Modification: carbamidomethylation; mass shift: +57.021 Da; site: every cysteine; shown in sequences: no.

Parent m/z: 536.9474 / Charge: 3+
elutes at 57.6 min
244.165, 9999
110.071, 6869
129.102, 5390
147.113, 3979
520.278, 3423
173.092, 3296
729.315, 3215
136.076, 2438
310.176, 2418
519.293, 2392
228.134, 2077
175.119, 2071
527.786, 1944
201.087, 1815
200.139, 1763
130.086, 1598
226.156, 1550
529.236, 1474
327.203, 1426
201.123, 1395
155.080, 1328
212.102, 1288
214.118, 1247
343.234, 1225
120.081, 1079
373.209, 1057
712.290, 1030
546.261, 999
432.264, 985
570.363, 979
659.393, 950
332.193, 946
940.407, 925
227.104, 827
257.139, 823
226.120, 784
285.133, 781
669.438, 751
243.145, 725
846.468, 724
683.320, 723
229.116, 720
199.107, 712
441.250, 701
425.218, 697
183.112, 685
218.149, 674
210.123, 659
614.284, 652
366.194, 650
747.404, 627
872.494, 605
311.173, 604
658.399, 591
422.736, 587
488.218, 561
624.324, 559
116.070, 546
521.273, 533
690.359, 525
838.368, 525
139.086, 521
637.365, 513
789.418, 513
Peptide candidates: {"AENKGNDPNVNIVPK": 0.99}
PTMs: none; Molecular formula: C68H113N21O24; Monoisotopic mass: 1607.8267 Da; Intensity explained: 41%; Bond coverage: 8 of 14; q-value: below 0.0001; Organism: Mus musculus; Residues the ladder does not order: A1-E2, N3-N6, P8-N9, N11-I12
Peak annotations:
244.165, 9999 "y2+"
110.071, 6869 "n/a"
129.102, 5390 "y1-H2O+"
147.113, 3979 "y1+"
520.278, 3423 "n/a"
173.092, 3296 "a2+"
729.315, 3215 "b7+"
136.076, 2438 "n/a"
310.176, 2418 "n/a"
519.293, 2392 "n/a"
228.134, 2077 "n/a"
175.119, 2071 "n/a"
527.786, 1944 "n/a"
201.087, 1815 "b2+"
200.139, 1763 "n/a"
130.086, 1598 "y1-NH3+"
226.156, 1550 "y2-H2O+"
529.236, 1474 "n/a"
327.203, 1426 "int(VNI)"
201.123, 1395 "n/a"
155.080, 1328 "n/a"
212.102, 1288 "n/a"
214.118, 1247 "n/a"
343.234, 1225 "y3+"
120.081, 1079 "n/a"
373.209, 1057 "n/a"
712.290, 1030 "b7-NH3+"
546.261, 999 "n/a"
432.264, 985 "n/a"
570.363, 979 "y5+"
659.393, 950 "n/a"
332.193, 946 "n/a"
940.407, 925 "b9+"
227.104, 827 "n/a"
257.139, 823 "n/a"
226.120, 784 "n/a"
285.133, 781 "n/a"
669.438, 751 "n/a"
243.145, 725 "n/a"
846.468, 724 "n/a"
683.320, 723 "n/a"
229.116, 720 "n/a"
199.107, 712 "n/a"
441.250, 701 "n/a"
425.218, 697 "b4-H2O+"
183.112, 685 "n/a"
218.149, 674 "n/a"
210.123, 659 "n/a"
614.284, 652 "b6+"
366.194, 650 "n/a"
747.404, 627 "n/a"
872.494, 605 "n/a"
311.173, 604 "int(PNV)"
658.399, 591 "n/a"
422.736, 587 "n/a"
488.218, 561 "n/a"
624.324, 559 "n/a"
116.070, 546 "n/a"
521.273, 533 "n/a"
690.359, 525 "n/a"
838.368, 525 "n/a"
139.086, 521 "n/a"
637.365, 513 "int(PNVNIV)"
789.418, 513 "n/a"

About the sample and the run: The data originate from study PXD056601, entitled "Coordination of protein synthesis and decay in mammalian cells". The sample originates from Mus musculus. FASP digestion (TCEP reduction, iodoacetamide alkylation, trypsin/LysC), C18 StageTip desalting; nanoLC on 50 cm C18 column, 150 min gradient, Orbitrap Exploris 480, data-dependent HCD acquisition, label-free quantification. Proteolytic enzyme: trypsin. Mass spectrometer Orbitrap Exploris 480, fragmentation HCD.